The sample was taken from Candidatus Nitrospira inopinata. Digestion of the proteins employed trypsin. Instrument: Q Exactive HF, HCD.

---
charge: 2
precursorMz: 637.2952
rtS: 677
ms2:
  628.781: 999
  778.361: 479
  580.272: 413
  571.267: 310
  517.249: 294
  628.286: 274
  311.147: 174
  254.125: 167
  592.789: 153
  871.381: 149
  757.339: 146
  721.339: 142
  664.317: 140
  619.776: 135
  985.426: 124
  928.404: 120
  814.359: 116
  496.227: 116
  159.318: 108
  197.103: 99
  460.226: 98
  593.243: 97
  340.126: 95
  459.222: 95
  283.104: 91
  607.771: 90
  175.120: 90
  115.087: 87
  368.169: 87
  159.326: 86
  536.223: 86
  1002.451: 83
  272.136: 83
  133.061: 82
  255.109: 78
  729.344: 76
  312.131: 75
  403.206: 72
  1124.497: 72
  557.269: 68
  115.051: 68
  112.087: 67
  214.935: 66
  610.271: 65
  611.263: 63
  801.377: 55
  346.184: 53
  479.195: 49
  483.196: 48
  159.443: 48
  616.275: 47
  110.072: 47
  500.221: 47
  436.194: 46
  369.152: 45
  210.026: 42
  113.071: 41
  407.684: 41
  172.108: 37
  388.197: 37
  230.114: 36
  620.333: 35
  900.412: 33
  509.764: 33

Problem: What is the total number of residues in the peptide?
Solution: It has 15 residues.

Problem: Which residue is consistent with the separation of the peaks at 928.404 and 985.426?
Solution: gap=57.022; residue=glycine (G); residue mass=57.021

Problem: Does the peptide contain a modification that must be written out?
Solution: Yes, specifically cyclisation to pyroglutamate on the N-terminus.

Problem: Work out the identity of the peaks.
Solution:
y(1): 133.061
y(3): 346.184
y(4): 403.206
y(5): 460.226
y(6): 517.249
y(7): 664.317
y(8): 721.339
y(9): 778.361
b(4): 283.104
b(5): 340.126
b(6): 496.227
b(8): 610.271
b(9): 757.339
b(10): 814.359
b(10)^2: 407.684
b(11): 871.381
b(11)^2: 436.194
b(12): 928.404
b(13): 985.426
b(14)^2: 571.267
y(1)-H2O: 115.051
y(2)-NH3: 272.136
y(6)-NH3: 500.221
y(10)-NH3^2: 459.222
b(7)-NH3: 536.223
b(8)-NH3: 593.243
b(14)-NH3: 1124.497
a(4): 255.109
a(5): 312.131
a(9): 729.344
a(12): 900.412
parent-H2O^2: 628.286
parent-NH3^2: 628.781
Imm-R-NH3: 112.087

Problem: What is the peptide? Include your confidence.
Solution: [Gln->pyro-Glu]-QGGGGRGGFGGGGRN (99%)